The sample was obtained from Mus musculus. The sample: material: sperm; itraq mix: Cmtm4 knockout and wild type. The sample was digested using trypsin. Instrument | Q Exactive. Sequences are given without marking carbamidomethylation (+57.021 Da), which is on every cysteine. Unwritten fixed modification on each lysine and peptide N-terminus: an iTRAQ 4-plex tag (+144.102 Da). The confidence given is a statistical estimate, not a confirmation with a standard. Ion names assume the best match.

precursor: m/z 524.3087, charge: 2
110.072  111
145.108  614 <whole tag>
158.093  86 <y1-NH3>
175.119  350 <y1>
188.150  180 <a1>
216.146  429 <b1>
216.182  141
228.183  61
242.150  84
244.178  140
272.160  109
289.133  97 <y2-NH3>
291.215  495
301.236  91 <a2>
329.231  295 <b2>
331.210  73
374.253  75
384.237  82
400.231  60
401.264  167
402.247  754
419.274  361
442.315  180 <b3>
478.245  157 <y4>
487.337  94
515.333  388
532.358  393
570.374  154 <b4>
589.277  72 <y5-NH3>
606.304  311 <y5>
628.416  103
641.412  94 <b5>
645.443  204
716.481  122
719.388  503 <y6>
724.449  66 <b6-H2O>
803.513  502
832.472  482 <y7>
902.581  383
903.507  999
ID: AILQATMR [99%]
Chemical formula: C42[13C]3H82N13[15N]O12S | Precursor mass error: +0.0 ppm | Intensity explained: 41% | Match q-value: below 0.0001 | Protein's organism: Mus musculus | Residues the ladder does not order: T6-M7